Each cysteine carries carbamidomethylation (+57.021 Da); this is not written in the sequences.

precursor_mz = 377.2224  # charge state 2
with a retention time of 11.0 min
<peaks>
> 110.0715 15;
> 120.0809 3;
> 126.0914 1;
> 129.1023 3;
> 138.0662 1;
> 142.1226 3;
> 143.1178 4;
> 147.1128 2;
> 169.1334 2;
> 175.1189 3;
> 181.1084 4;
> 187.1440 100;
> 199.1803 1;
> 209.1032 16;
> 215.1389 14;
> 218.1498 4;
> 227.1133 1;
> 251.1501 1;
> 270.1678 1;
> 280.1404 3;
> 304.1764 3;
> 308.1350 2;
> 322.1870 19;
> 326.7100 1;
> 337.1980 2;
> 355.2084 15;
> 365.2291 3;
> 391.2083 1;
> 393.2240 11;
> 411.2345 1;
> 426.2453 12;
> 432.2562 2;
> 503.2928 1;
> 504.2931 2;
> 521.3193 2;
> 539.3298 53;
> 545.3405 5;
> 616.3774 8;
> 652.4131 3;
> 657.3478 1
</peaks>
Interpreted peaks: y(1) +R (175.12), y(4) +IGS (432.26), y(5) +I (545.34), y(6) +A (616.38), b(2) +HA (209.10), b(3) +I (322.19), b(3)-H2O (304.18), a(2) (181.11), imm(H) (110.07)
Candidate peptides: {"HAIIGSR": "85%", "HIAVTGR": "5%"}
Modifications: none | Formula: C32H56N12O9 | Monoisotopic mass: 752.4293 Da | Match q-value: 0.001 | Source protein: Uncharacterized high-glucose-regulated protein (A0A0F7SKV4) | Location: 689-695 | Measured neutral mass: 752.430 Da
Another precursor seems to contribute: TILAHAK [z=2] - y(1) (147.11), b(2) (215.14), y(2) (218.15), y(3) (355.21), y(4) (426.25), y(5) (539.33), y(6) (652.41)

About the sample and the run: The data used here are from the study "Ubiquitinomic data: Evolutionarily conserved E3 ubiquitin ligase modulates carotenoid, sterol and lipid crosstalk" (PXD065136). The sample comes from Phaffia rhodozyma. Recorded for this sample: strain: CBS 6938; genotype: wild type; material: cells; time: 12 h culture; extract: K-ε-GG ubiquitin remnant peptide enrichment. Digested with trypsin. Acquisition: HCD on Q Exactive HF-X.